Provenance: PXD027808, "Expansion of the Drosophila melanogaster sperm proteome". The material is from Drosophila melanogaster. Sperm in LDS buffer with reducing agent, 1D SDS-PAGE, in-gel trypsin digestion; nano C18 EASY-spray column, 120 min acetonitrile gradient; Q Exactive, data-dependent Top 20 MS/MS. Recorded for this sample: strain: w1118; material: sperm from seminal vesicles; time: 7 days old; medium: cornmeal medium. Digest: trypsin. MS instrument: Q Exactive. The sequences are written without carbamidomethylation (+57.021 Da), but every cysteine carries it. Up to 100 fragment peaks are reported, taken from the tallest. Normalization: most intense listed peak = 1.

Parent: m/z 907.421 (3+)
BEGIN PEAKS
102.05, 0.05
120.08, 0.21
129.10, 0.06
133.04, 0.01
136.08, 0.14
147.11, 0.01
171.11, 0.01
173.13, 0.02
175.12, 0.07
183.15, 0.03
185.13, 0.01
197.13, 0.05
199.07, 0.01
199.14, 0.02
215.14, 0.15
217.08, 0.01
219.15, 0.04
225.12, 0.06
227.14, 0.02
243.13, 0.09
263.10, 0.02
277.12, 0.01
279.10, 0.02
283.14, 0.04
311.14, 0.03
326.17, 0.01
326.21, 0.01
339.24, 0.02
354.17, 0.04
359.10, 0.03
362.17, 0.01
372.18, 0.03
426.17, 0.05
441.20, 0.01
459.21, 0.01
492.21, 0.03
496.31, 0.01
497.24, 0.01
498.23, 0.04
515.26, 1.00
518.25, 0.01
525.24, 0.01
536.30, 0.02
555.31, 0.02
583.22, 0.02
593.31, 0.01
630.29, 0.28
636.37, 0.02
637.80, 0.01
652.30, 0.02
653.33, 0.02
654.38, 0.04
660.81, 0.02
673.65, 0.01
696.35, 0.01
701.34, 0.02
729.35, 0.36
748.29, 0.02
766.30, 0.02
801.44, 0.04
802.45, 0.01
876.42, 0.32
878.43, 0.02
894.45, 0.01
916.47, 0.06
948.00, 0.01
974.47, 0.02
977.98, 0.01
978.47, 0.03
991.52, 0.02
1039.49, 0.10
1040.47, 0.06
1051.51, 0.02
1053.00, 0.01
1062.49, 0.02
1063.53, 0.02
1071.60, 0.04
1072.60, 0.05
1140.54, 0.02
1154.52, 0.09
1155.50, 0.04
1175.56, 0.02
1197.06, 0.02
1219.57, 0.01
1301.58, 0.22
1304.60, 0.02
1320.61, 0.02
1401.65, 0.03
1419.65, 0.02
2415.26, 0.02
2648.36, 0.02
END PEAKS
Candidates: {"ELESCFPIKDTVFDYFVDPNER": "99%"}
Calculated mass: 2719.2476 Da
Explained intensity: 78%
Bonds covered: 15 of 21
Neutral mass: 2719.241 Da
Peaks accounted for: 515.26 -> y4, 729.35 -> y6, 876.42 -> y7, 630.29 -> y5, 1301.58 -> y10, 120.08 -> immonium F, 215.14 -> a2, 136.08 -> immonium Y, 1039.49 -> y8, 243.13 -> b2, 1154.52 -> y9, 175.12 -> y1, 225.12 -> b2-18, 426.17 -> int(FDY), 102.05 -> a1, 654.38 -> int(PIKDTV), 283.14 -> int(YF-28), 354.17 -> b3-18, 498.23 -> y4-17, 311.14 -> int(YF), 372.18 -> b3, 1401.65 -> b12-18, 660.81 -> b11^2, 1051.51 -> y17^2, 263.10 -> int(FD), 1320.61 -> b11, 555.31 -> int(PIKDT), 748.29 -> b6-18, 701.34 -> b12-18^2, 1419.65 -> b12, 766.30 -> b6, 339.24 -> int(PIK), 652.30 -> b11-17^2, 279.10 -> int(DY), 1219.57 -> b10, 441.20 -> b4-18, 217.08 -> int(ES), 525.24 -> int(VFDY), 977.98 -> y16^2, 133.04 -> immonium C(cam), 459.21 -> b4, 199.07 -> int(ES-18), 362.17 -> int(VFD), 497.24 -> y4-18